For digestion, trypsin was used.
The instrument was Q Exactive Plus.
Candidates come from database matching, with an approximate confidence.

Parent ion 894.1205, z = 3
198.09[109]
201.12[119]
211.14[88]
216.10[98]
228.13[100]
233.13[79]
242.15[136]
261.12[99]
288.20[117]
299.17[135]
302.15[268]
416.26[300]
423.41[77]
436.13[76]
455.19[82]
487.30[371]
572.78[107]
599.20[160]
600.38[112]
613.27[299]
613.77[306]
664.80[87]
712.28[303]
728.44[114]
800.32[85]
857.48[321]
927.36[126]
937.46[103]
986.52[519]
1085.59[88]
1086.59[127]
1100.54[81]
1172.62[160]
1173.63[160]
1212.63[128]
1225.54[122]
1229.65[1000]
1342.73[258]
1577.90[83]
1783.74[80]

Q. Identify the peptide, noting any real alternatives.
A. YC[+57.0215]M[+15.9949]QLSQIQGLIGSVEEQLAQLR
Probability correct: 99%

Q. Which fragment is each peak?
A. 198.09 is int SQ-H2O | 201.12 is int LS | 216.10 is int SQ | 242.15 is int QL | 288.20 is y2+ | 299.17 is int IQG | 416.26 is y3+ | 436.13 is int C[+57.0215]M[+15.9949]Q | 487.30 is y4+ | 599.20 is b4+ | 600.38 is y5+ | 712.28 is b5+ | 728.44 is y6+ | 857.48 is y7+ | 927.36 is b7+ | 986.52 is y8+ | 1085.59 is y9+ | 1172.62 is y10+ | 1173.63 is y10+ iso1 | 1212.63 is y11-NH3+ | 1225.54 is b10+ | 1229.65 is y11+ | 1342.73 is y12+

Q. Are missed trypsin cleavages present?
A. Zero.